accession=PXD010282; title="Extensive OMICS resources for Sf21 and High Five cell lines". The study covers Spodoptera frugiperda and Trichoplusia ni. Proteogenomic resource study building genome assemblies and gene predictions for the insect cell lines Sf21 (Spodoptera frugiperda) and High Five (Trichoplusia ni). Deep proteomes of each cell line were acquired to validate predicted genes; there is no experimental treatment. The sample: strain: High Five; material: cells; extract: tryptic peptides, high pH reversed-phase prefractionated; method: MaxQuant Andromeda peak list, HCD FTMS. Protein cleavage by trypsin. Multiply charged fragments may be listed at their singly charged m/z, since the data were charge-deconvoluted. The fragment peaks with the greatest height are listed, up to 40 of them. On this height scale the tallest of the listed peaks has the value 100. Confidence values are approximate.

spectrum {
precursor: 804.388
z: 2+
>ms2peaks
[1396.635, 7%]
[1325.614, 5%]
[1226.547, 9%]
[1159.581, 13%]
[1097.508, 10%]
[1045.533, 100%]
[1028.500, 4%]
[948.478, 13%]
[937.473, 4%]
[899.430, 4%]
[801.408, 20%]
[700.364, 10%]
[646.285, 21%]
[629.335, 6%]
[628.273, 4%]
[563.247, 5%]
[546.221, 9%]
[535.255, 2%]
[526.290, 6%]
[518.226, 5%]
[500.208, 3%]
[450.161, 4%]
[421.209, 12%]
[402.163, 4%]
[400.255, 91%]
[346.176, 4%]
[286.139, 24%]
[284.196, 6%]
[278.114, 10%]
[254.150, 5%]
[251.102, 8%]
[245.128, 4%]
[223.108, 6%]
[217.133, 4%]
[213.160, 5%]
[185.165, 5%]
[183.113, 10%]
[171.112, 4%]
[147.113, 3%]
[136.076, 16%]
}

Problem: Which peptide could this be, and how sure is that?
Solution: LGDYNPFTANDPGVK
Assignment confidence: high, 99%

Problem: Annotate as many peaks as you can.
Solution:
| m/z | ion |
|---|---|
| 147.113 | y1 +K |
| 400.255 | y4 +PGV |
| 700.364 | y7 +AND |
| 801.408 | y8 +T |
| 948.478 | y9 +F |
| 1045.533 | y10 +P |
| 1159.581 | y11 +N |
| 171.112 | b2 +LG |
| 286.139 | b3 +D |
| 563.247 | b5 +YN |
| 1028.500 | y10-NH3 |
| 546.221 | b5-NH3 |
| 535.255 | a5 |
| 217.133 | internal-PF-CO |
| 245.128 | internal-PF |
| 254.150 | internal-PGV |
| 278.114 | internal-YN |
| 346.176 | internal-PFT |
| 402.163 | internal-TAND |
| 450.161 | internal-GDYN |
| 646.285 | internal-PFTAND |
| 136.076 | imm(Y) |